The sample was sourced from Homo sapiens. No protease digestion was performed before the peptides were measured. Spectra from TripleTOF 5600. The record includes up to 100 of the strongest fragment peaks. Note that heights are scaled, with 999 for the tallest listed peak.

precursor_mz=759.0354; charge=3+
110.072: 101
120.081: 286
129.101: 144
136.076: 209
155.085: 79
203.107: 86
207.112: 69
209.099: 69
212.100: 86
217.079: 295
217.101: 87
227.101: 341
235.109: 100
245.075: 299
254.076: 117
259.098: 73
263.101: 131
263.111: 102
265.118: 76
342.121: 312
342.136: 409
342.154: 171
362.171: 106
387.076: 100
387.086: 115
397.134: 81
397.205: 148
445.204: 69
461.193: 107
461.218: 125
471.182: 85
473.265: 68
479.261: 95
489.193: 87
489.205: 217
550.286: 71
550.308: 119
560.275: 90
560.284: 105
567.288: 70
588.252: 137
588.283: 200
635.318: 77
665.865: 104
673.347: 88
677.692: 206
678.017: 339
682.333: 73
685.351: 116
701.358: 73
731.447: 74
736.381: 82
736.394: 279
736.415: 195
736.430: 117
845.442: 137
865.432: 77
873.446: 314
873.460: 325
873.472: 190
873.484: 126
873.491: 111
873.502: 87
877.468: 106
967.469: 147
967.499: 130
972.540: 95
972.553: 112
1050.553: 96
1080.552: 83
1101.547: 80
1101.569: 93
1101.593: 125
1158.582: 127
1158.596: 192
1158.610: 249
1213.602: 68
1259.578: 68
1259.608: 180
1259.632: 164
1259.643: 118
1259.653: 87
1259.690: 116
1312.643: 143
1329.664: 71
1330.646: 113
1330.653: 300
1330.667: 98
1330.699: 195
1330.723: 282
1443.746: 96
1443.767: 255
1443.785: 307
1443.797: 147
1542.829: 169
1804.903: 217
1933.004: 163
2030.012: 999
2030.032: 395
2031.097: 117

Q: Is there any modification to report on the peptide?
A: No reportable modification.

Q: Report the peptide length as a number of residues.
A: 20 residues long.

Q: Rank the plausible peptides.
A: {"DEPEDFVIATGEVHSVREFV": 0.99}

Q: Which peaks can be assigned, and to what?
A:
* 550.308 = y4
* 736.394 = y6 +SV
* 873.460 = y7 +H
* 972.540 = y8 +V
* 1101.569 = y9 +E
* 1158.596 = y10 +G
* 1259.643 = y11 +T
* 1330.667 = y12 +A
* 1443.767 = y13 +I
* 1542.829 = y14 +V
* 845.442 = y15++ +F
* 1804.903 = y16 +D
* 967.499 = y17++ +E
* 1080.552 = y19++ +EP
* 245.075 = b2 +DE
* 342.136 = b3 +P
* 1312.643 = y12-H2O
* 217.079 = a2
* 362.171 = internal DFV
* 701.358 = internal PEDFVI
* 110.072 = immonium H
* 120.081 = immonium F

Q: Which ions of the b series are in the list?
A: b2 and b3.

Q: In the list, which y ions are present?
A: y4, y6, y7, y8, y9, y10, y11, y12, y13, y14, y15, y16, y17 and y19.

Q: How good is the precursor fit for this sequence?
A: We calculate m/z 759.0341, so the error is +1.7 ppm.

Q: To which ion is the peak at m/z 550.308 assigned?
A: m/z 550.308 = y4; the last 4 residues (REFV), charge 1+.